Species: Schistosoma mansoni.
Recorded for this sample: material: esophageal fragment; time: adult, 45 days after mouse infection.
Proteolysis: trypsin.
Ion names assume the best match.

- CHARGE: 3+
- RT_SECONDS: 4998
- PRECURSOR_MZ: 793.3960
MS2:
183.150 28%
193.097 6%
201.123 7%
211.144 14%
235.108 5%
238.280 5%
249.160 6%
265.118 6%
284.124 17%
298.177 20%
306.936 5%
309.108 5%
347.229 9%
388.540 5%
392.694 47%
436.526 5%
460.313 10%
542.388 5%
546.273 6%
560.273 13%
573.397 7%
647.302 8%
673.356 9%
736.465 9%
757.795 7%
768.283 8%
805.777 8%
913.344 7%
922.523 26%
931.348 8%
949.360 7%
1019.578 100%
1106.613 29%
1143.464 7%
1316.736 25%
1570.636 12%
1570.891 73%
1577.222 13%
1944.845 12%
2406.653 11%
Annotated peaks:
347.229,y3
460.313,y4
573.397,y5
736.465,y6
922.523,y8
1019.578,y9
1106.613,y10
1316.736,y12
949.360,b8
768.283,b7-18
931.348,b8-18
284.124,int(PGE)
298.177,int(PLS)
560.273,int(PGEYL)
673.356,int(PGEYLI)
Proposed sequence: SDGYDFTYLPLSPGEYLISIK
Match probability: 90%
Modifications: none | Theoretical neutral mass: 2377.1729 Da | Bond coverage: 9 of 20 | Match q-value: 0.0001 | Measured neutral mass: 2377.166 Da